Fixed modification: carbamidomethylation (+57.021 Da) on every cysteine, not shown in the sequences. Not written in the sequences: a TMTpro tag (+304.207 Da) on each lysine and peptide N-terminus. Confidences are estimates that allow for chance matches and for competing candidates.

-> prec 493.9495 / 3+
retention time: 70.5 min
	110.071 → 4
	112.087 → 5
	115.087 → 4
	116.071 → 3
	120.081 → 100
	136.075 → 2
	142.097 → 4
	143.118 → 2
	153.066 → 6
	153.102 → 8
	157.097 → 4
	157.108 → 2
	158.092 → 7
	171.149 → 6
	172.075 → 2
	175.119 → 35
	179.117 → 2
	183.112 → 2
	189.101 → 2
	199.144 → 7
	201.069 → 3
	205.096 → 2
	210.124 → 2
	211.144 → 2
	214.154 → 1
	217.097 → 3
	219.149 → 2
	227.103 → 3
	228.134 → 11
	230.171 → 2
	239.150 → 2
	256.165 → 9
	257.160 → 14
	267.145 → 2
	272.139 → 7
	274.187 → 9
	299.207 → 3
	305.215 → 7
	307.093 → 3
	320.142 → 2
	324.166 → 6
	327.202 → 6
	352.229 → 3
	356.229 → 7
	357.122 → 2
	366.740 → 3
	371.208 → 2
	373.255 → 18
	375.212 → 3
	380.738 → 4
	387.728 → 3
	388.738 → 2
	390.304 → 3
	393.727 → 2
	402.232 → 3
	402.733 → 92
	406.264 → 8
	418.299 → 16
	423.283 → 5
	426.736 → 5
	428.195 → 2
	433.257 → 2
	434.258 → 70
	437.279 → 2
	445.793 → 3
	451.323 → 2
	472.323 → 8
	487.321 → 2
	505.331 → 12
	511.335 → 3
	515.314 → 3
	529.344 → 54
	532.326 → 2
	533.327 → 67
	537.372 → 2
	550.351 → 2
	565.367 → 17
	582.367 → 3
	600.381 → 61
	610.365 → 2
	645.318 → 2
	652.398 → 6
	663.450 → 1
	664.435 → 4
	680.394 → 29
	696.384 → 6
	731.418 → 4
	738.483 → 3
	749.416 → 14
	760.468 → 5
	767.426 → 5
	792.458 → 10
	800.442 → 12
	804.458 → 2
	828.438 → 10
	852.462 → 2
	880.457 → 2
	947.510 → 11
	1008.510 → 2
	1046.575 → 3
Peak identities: y1+ at 175.12; y2+ at 274.19; y3+ at 373.26; y4+ at 472.32; y5+ at 529.34; y6+ at 600.38; y7+ at 731.42; y8+ at 800.44; y9+ at 947.51; y10+ at 1046.58; b1+ at 434.26; b2+ at 533.33; b3+ at 680.39; b4+ at 749.42; b5+ at 880.46; b7+ at 1008.51; y1-H2O+ at 157.11; y1-NH3+ at 158.09; y2-NH3+ at 257.16; y3-NH3+ at 356.23; b2-H2O+ at 515.31; a1+ at 406.26; a2+ at 505.33; a3+ at 652.40; a5+ at 852.46; internal GV at 157.10; internal VV-CO at 171.15; internal FS[Dehydrated]-CO at 189.10; internal VV at 199.14; internal S[Dehydrated]M at 201.07; internal FS[Dehydrated] at 217.10; internal AGV at 228.13; internal GVV at 256.17; internal AGVV at 327.20; imm. R-NH3 at 112.09; imm. F at 120.08; cleaved tag at 305.22
Peptide matches:
* EVFS[Dehydrated]MAGVVVR	85%
Monoisotopic mass: 1478.8240 Da
Error: +1.8 ppm
Matched intensity: 67%
Bonds covered: 10 of 10
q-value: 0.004
Source protein: Heterogeneous nuclear ribonucleoprotein M (HNRNPM, P52272)
Protein positions: 222-232
Species: Homo sapiens
Observed mass: 1478.827 Da
Order not shown by the fragments: none

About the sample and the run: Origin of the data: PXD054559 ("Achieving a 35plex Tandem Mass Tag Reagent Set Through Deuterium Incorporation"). Taxon: Homo sapiens. Recorded for this sample: material: cells. Digested with trypsin. Ion dissociation was performed by HCD.